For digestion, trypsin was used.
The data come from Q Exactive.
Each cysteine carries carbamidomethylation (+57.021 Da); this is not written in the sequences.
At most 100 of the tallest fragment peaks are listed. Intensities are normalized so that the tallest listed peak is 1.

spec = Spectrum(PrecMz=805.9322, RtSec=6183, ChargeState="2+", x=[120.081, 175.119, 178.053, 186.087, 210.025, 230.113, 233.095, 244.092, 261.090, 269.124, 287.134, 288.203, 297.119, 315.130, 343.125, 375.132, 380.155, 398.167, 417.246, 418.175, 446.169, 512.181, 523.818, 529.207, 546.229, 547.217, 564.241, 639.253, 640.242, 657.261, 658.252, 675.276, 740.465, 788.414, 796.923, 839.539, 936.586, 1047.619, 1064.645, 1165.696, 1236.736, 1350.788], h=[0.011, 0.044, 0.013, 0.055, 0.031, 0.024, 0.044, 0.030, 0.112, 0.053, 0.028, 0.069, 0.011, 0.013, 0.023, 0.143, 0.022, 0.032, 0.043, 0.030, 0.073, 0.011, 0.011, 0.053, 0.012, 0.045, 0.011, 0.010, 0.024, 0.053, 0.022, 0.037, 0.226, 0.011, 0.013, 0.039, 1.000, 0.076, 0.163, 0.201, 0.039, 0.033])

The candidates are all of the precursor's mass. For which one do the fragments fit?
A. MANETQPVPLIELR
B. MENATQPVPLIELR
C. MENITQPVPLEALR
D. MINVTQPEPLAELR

MENATQPVPLIELR (B).

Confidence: 99%
Fragment ions: 175.119: y1, 186.087: int NA, 230.113: int TQ, 233.095: a2, 244.092: int EN, 261.090: b2, 269.124: int NAT-H2O, 287.134: int NAT, 288.203: y2, 297.119: int ENA-H2O, 315.130: int ENA, 375.132: b3, 417.246: y3, 418.175: a4, 446.169: b4, 523.818: y9-H2O(2+), 529.207: b5-H2O, 547.217: b5, 657.261: b6-H2O, 658.252: b6-NH3, 675.276: b6, 740.465: y6, 796.923: prec-H2O(2+), 839.539: y7, 936.586: y8, 1047.619: y9-NH3, 1064.645: y9, 1165.696: y10, 1236.736: y11